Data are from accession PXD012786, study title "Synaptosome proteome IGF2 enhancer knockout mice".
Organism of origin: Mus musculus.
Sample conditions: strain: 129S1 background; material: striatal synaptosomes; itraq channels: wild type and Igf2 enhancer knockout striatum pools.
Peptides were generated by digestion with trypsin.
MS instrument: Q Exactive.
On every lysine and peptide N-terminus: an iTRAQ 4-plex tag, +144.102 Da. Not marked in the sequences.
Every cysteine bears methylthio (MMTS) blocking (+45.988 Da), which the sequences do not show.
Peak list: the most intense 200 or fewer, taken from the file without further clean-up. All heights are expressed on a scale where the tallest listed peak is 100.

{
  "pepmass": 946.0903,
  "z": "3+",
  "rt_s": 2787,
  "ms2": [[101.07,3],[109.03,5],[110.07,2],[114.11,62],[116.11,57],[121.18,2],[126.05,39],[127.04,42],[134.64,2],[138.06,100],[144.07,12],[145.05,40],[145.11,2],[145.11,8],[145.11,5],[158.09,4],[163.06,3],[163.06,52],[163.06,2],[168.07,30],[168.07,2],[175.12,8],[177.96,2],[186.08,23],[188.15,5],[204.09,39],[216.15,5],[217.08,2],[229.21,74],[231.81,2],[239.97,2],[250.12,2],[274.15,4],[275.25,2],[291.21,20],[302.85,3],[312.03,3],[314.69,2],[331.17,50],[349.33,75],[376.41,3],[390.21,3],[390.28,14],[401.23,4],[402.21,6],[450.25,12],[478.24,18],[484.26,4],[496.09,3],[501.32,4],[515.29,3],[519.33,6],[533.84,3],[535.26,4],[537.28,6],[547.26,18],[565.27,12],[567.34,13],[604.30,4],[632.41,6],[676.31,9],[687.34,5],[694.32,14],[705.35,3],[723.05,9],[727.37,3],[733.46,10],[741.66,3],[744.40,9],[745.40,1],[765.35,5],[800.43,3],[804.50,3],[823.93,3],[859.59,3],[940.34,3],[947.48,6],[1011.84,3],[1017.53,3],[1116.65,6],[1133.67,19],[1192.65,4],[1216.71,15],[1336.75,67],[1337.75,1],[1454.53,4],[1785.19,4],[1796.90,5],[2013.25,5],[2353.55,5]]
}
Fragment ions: y1 = 291.21 | y2 = 390.28 | y3 = 519.33 | y4 = 632.41 | y5 = 733.46 | y6 = 804.50 | b1 = 216.15 | b3 = 401.23 | b6 = 744.40 | y3-H2O = 501.32 | b4-H2O = 484.26 | b6-NH3 = 727.37 | a1 = 188.15 | oxonium HexNAc fragment = 138.06 | oxonium HexNAc fragment = 144.07 | oxonium HexNAc-2H2O = 168.07 | oxonium HexNAc-H2O = 186.08 | oxonium HexNAc = 204.09 | Y0++ = 567.34 | Y0 = 1133.67 | Y1 = 1336.75 | cleaved tag = 145.11 | reporter ion = 114.11 | reporter ion = 116.11 | b6 13C = 745.40 | Y1 13C = 1337.75
Candidates, best first: {"AN(+1702.58)ATIEVK": "90%"}
Molecular formula: C108[13C]6H194N14[15N]2O65
Intensity explained: 45%
Cleavages seen: 7 of 7
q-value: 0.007
Precursor neutral mass: 2835.249 Da